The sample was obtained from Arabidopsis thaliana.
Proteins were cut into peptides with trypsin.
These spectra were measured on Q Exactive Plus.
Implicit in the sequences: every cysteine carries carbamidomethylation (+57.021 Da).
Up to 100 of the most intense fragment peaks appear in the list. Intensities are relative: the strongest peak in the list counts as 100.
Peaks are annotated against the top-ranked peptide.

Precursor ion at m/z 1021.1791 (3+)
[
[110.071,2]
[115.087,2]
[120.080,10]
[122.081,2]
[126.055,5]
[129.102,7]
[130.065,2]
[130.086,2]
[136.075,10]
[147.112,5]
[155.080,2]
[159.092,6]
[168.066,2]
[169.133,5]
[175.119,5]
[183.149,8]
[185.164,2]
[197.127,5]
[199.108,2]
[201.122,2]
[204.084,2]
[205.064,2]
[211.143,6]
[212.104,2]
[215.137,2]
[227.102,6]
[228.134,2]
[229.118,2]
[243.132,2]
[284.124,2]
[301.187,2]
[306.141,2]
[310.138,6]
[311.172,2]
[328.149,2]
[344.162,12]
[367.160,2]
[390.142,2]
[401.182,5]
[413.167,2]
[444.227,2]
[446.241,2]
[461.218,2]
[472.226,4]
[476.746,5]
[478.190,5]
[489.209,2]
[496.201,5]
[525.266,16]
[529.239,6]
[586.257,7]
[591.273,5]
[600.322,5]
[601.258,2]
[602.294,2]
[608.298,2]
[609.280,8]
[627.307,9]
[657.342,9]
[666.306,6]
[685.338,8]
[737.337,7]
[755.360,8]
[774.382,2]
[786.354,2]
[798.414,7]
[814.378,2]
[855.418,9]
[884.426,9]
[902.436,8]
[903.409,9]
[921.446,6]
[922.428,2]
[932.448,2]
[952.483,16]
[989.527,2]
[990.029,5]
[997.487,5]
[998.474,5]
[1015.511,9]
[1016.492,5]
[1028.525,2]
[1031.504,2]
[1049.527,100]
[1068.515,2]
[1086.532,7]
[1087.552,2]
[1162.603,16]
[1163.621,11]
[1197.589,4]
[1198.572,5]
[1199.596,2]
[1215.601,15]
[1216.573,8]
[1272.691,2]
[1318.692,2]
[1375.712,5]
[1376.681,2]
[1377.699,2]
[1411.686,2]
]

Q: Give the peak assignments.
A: 147.112 (y(1) +K); 855.418 (y(7)); 952.483 (y(8) +P); 476.746 (y(8) 2+); 1049.527 (y(9) +P); 525.266 (y(9) 2+); 1162.603 (y(10) +I); 1318.692 (y(12) +GV); 1375.712 (y(13) +G); 284.124 (b(3) +EGP); 413.167 (b(4) +E); 627.307 (b(6) +TI); 755.360 (b(8) +GA); 902.436 (b(9) +F); 1015.511 (b(10) +I); 1086.532 (b(11) +A); 1215.601 (b(12) +E); 1411.686 (b(14) +PV); 129.102 (y(1)-H2O); 130.086 (y(1)-NH3); 1031.504 (y(9)-H2O); 496.201 (b(5)-H2O); 609.280 (b(6)-H2O); 666.306 (b(7)-H2O); 737.337 (b(8)-H2O); 884.426 (b(9)-H2O); 997.487 (b(10)-H2O); 1068.515 (b(11)-H2O); 1197.589 (b(12)-H2O); 155.080 (internal-GP); 169.133 (internal-PV-CO); 183.149 (internal-IP-CO); 197.127 (internal-PV); 199.108 (internal-PE-CO); 205.064 (internal-M[Oxidation]G); 211.143 (internal-IP); 215.137 (internal-TI); 227.102 (internal-PE); 310.138 (internal-PET-H2O); 328.149 (internal-PET); 344.162 (internal-PVM[Oxidation]); 401.182 (internal-PVM[Oxidation]G); 529.239 (internal-PVM[Oxidation]GAG); 120.080 (immonium F); 136.075 (immonium Y)

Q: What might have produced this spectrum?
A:
1. EGPETIGAFIAEPVM[Oxidation]GAGGVIPPPATYFEK: 0.99